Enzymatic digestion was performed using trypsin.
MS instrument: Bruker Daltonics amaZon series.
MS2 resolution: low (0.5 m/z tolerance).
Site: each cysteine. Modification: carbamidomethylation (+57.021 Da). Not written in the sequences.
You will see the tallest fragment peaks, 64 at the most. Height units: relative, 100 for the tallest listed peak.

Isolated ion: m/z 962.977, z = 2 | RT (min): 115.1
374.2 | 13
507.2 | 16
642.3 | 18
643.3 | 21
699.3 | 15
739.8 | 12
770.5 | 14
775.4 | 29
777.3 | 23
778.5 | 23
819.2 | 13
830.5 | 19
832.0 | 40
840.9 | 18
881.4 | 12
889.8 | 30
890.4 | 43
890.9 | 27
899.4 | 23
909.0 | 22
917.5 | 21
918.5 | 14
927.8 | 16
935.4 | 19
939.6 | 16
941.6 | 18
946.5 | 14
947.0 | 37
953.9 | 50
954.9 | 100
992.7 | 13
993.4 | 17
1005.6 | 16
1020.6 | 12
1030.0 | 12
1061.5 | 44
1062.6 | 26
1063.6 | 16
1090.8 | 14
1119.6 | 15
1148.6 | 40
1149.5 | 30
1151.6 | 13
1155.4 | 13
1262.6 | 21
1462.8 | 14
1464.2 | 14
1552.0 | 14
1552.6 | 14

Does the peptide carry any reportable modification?
No reportable modification.

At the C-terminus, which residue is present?
Lysine [K].

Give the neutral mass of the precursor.
Using (m/z − 1.00728) × 2, the mass is 1923.939 Da.

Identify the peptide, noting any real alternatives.
VYLACGISGSFQHMGGIK
Estimated confidence: near certain, 99%

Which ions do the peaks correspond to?
y4: 374.2
y6: 642.3
y14++: 739.8
y7: 770.5
y15++: 775.4
b7: 777.3
y16++: 832.0
b17++: 890.4
y8-H2O: 899.4
y8: 917.5
y8 iso1: 918.5
parent-H2O++: 953.9
parent-NH3++: 954.9
y10: 1061.5
y10 iso1: 1062.6
y11: 1148.6
y11 iso1: 1149.5
b11: 1155.4

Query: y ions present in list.
y4, y6, y7, y8, y10, y11, y14, y15 and y16.

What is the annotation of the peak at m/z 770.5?
The identity of the m/z 770.5 peak is y7: the last 7 residues (QHMGGIK), charge 1+.

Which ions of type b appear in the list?
b7, b11 and b17.

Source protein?
Electron transfer flavoprotein alpha subunit (dsmv_1052, S7U661), residues 49 to 66 (other genes whose proteins hold it: 1).